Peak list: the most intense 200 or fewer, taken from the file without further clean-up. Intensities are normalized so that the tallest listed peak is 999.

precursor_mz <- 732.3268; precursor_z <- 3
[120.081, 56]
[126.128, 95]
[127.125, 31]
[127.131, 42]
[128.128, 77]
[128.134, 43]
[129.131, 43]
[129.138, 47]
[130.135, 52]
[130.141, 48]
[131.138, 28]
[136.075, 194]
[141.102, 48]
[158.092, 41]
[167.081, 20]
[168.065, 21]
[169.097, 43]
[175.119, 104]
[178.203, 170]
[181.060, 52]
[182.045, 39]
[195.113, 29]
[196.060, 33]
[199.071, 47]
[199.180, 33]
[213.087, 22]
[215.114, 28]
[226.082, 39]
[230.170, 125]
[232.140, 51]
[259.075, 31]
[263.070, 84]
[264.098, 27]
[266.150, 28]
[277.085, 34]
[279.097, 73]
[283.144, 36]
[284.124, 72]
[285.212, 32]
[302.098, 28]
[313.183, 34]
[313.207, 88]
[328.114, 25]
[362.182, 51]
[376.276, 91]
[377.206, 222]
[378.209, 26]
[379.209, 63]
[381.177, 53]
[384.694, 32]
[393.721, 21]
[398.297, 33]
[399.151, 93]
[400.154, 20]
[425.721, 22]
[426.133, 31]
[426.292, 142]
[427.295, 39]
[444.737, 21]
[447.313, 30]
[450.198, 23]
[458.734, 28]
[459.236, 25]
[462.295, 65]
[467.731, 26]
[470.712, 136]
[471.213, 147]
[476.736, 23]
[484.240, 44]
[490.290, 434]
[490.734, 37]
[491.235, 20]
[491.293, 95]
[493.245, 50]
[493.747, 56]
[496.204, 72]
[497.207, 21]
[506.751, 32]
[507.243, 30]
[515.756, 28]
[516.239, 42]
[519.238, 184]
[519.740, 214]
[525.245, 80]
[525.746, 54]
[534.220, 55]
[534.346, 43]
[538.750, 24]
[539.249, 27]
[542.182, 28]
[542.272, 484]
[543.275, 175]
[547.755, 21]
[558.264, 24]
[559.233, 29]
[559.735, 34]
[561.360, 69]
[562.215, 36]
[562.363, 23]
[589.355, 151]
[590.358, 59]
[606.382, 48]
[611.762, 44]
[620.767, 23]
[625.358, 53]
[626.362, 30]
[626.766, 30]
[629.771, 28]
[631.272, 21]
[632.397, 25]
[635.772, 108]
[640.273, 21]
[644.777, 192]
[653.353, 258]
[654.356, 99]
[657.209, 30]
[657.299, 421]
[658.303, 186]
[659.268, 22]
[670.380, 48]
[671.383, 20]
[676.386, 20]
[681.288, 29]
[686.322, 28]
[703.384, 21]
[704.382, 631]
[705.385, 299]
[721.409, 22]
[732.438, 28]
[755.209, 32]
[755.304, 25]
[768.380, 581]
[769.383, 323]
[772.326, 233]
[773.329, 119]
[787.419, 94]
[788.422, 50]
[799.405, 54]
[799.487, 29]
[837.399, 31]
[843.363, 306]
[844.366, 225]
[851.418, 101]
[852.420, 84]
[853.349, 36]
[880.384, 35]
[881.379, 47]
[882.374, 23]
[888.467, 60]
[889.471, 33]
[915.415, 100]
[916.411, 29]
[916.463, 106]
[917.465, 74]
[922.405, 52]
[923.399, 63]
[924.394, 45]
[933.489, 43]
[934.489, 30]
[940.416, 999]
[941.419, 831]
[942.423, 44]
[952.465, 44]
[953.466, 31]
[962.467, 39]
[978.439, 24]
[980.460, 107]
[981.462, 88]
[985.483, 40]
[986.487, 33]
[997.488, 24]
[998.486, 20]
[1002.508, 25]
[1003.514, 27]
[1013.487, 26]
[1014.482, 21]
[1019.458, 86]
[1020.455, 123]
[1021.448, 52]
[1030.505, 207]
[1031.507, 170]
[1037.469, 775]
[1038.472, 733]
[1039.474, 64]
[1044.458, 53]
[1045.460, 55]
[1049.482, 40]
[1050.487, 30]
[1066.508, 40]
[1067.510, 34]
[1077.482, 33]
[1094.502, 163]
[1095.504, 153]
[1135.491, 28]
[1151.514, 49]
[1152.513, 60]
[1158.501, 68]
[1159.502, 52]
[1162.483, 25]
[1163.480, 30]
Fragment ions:
F immonium: 120.081
reporter ion: 126.128
reporter ion: 127.125
reporter ion: 127.131
reporter ion: 128.128
reporter ion: 128.134
reporter ion: 129.131
reporter ion: 129.138
reporter ion: 130.135
reporter ion: 130.141
reporter ion: 131.138
Y immonium: 136.075
PA-CO internal: 141.102
y1-NH3: 158.092
PA internal: 169.097
y1: 175.119
PP internal: 195.113
y2-NH3: 215.114
tag ion: 230.170
y2: 232.140
M[Oxidation]E-H2O internal: 259.075
DM[Oxidation] internal: 263.070
PPA internal: 266.150
M[Oxidation]E internal: 277.085
YD internal: 279.097
PAD internal: 284.124
ADD internal: 302.098
y3-NH3: 362.182
b1: 377.206
b1 isotope: 378.209
y3: 379.209
PPAD internal: 381.177
PADD internal: 399.151
PADD internal isotope: 400.154
YDM[Oxidation] internal: 426.133
b2-CH4SO: 426.292
b2-CH4SO isotope: 427.295
a2: 462.295
y8++: 470.712
y8++ isotope: 471.213
b2: 490.290
b2 isotope: 491.293
PPADD internal: 496.204
PPADD internal isotope: 497.207
y9++: 519.238
y9++ isotope: 519.740
y4-NH3: 525.245
y4: 542.272
y4 isotope: 543.275
PADDY internal: 562.215
b3-CH4SO: 589.355
b3-CH4SO isotope: 590.358
a3: 625.358
a3 isotope: 626.362
y5-NH3: 640.273
b3: 653.353
b3 isotope: 654.356
y5: 657.299
y5 isotope: 658.303
PPADDY internal: 659.268
b4-CH4SO: 704.382
b4-CH4SO isotope: 705.385
y6-NH3: 755.304
b4: 768.380
b4 isotope: 769.383
y6: 772.326
y6 isotope: 773.329
y7: 843.363
y7 isotope: 844.366
b5-CH4SO: 851.418
b5-CH4SO isotope: 852.420
y14++: 853.349
b5: 915.415
b5 isotope: 916.411
y8-H2O: 922.405
y8: 940.416
y8 isotope: 941.419
y8 2nd isotope: 942.423
b6-CH4SO: 980.460
b6-CH4SO isotope: 981.462
y9-H2O: 1019.458
y9: 1037.469
y9 isotope: 1038.472
y9 2nd isotope: 1039.474
b6: 1044.458
b6 isotope: 1045.460
b7-CH4SO: 1094.502
b7-CH4SO isotope: 1095.504
y10: 1151.514
y10 isotope: 1152.513
b7: 1158.501
b7 isotope: 1159.502
Candidate: [TMT6plex]-M[Oxidation]LYDM[Oxidation]ENPPADDYFGR
How sure: 99%
Backbone bonds with an ion: 15 of 15
Protein: Lipoma-preferred partner homolog (Lpp, Q8BFW7)
Protein positions: 401-416
Order taken from the database: none

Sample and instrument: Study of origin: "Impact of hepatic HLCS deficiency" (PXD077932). Sample from Mus musculus. Recorded for this sample: run type: fraction series; material: liver; genotype: Hlcs floxed; time: 24 h fasted; tmt mix: eGFP-injected control and iCre-injected Hlcs liver knockout; fraction: 21. Proteins were cut into peptides with trypsin. The instrument was Orbitrap Fusion Lumos, and the fragmentation method was HCD.